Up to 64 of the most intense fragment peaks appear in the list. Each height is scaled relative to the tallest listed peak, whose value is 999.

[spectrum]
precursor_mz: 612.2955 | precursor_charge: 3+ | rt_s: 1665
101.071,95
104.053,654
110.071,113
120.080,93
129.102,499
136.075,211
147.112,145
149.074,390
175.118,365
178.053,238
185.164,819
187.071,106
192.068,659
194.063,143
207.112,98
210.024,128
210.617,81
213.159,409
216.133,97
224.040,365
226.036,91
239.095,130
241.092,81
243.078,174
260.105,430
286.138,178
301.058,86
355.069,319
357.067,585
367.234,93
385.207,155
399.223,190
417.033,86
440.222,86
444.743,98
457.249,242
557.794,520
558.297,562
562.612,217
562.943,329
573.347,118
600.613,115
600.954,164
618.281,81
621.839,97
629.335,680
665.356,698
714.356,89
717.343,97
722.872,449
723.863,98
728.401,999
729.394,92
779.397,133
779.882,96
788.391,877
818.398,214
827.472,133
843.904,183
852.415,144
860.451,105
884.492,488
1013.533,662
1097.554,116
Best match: MQMDSKPESLDRLER
Estimated confidence: very strong, 99%
PTMs: none
Formula: C74H127N23O27S2
Calculated mass: 1833.8713 Da
Error: -3.6 ppm
Cleavages seen: 9 of 14
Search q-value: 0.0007
Precursor neutral mass: 1833.865 Da
Fragment matches: y13(2+) at 788.391; y11(2+) at 665.356; imm(M) at 104.053; y9(2+) M+1 at 558.297; y9(2+) at 557.794; y12(2+) at 722.872; b2 at 260.105; y1 at 175.118; y14-NH3(2+) at 843.904; b2-NH3 at 243.078; y14(2+) at 852.415; y4 at 573.347; y9-NH3 at 1097.554; y7(2+) at 444.743; y10(2+) at 621.839; y13-NH3(2+) at 779.882; imm(Q) at 101.071; y12-NH3(2+) at 714.356

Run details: Digestion: trypsin. Data acquired on Q Exactive HF.